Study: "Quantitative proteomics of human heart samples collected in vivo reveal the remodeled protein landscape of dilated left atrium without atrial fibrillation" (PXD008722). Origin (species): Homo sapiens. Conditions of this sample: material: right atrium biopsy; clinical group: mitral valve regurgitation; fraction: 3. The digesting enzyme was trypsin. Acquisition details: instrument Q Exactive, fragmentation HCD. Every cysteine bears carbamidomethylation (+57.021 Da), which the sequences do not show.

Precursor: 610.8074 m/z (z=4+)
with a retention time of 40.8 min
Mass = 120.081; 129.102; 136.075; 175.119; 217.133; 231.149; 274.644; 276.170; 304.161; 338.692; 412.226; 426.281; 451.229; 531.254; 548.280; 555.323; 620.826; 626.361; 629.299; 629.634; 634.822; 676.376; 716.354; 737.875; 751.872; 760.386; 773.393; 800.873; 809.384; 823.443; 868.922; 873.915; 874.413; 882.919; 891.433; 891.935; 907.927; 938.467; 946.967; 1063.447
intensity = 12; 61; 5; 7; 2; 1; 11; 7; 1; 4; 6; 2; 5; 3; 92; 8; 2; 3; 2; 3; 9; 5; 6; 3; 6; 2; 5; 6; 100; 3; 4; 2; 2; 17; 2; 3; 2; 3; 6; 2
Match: RVAVEAPMREEYADFKPFER
ID confidence: near certain, 99%
Intensity explained: 80%
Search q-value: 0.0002
Protein match: Reticulon-4 (RTN4, Q9NQC3)
Location: 373-392
Observed mass: 2439.200 Da
Order not shown by the fragments: R1-V4, P7-E11
Matched peaks: 809.384: b14^2 | 548.280: y4 | 882.919: b15^2 | 120.081: b2-NH3^2 | 274.644: y4^2 | 634.822: b11^2 | 555.323: b5 | 276.170: internal FK | 175.119: y1 | 716.354: b12^2 | 800.873: b14-NH3^2 | 412.226: y6^2 | 751.872: b13^2 | 946.967: b16^2 | 451.229: y3 | 136.075: imm. Y | 676.376: y5 | 338.692: y5^2 | 626.361: b6 | 531.254: y4-NH3 | 938.467: y7 | 823.443: y6 | 629.634: y15^3+i | 874.413: b15-NH3^2 | 629.299: y15^3 | 426.281: b4 | 873.915: b15-H2O^2 | 907.927: y14^2 | 304.161: y2